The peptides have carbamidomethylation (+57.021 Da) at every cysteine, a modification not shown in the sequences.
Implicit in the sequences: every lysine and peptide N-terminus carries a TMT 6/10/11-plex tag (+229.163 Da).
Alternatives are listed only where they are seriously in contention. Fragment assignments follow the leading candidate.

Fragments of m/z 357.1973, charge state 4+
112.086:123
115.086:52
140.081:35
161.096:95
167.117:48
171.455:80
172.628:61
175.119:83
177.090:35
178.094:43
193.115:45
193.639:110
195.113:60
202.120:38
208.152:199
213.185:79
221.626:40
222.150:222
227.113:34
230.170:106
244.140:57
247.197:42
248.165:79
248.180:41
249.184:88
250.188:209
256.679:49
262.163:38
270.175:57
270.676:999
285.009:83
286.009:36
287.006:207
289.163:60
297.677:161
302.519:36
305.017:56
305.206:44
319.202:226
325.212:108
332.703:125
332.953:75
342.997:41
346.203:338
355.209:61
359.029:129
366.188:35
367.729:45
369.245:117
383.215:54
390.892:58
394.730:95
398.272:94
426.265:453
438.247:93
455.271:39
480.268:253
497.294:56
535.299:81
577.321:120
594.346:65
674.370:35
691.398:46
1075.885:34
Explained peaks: 175.119 = y1 +R, 193.639 = b1^2 +R, 222.150 = b2^2 +G, 270.676 = b3^2 +P, 319.202 = b4^2 +P, 367.729 = b5^2 +P, 244.140 = y2-H3PO4, 497.294 = y4-H3PO4, 594.346 = y5-H3PO4, 297.677 = y5-H3PO4^2, 691.398 = y6-H3PO4, 346.203 = y6-H3PO4^2, 394.730 = y7-H3PO4^2, 426.265 = b2-NH3, 262.163 = b3-NH3^2, 332.703 = p-H3PO4^4, 167.117 = internal PP-CO, 195.113 = internal PP, 112.086 = R-NH3 immonium, 230.170 = tag ion, 332.953 = p-H3PO4^4 isotope
Call: RGPPPPPRS[Phospho]R, firm
Modifications: phosphorylation on S9
Theoretical neutral mass: 1424.7605 Da
Precursor error: -0.3 ppm
Share of listed intensity explained: 52%
From protein: RNA-binding motif protein, X chromosome (RBMX, P38159)
Position in protein: 94-103

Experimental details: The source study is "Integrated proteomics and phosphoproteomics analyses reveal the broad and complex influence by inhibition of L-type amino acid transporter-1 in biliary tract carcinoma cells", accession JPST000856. Sampled organism(s): Homo sapiens. Sample conditions: strain: KKU-213; material: biliary tract cancer cells; extract: IMAC phosphopeptide enrichment. enzyme=trypsin. The data come from Q Exactive.